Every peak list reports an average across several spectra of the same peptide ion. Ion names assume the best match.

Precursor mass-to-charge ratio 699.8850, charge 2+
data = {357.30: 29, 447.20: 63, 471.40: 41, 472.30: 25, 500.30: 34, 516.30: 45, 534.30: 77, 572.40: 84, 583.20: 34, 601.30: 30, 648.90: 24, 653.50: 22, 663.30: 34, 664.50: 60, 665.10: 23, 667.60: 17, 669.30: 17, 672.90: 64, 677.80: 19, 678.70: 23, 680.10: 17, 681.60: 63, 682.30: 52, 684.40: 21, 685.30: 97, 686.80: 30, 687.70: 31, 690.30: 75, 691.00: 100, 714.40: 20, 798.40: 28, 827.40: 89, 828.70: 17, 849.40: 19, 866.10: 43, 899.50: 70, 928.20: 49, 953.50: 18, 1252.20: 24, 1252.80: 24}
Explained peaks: 357.30: y(3) | 471.40: y(4) | 572.40: y(5) | 685.30: y(6) | 798.40: y(7) | 899.50: y(8) | 500.30: b(5) | 601.30: b(6) | 714.40: b(7) | 827.40: b(8) | 1252.80: b(12) | 583.20: b(6)-H2O | 691.00: parent-H2O(2+)
Potential peptides: {"Q(pyro)PSGFTLITNPIK": "99%"}
Calculated monoisotopic mass: 1397.7555 Da
Bonds covered: 7 of 12
Source protein: Mitochondrial inner membrane protein oxa1-1 (oxa101, O14300)
Location: 301-313
Organism: Schizosaccharomyces pombe

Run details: Material from Schizosaccharomyces pombe was analysed. Tandem mass spectra were obtained by CID. Fragment masses are of low resolution, good to about 0.5 m/z.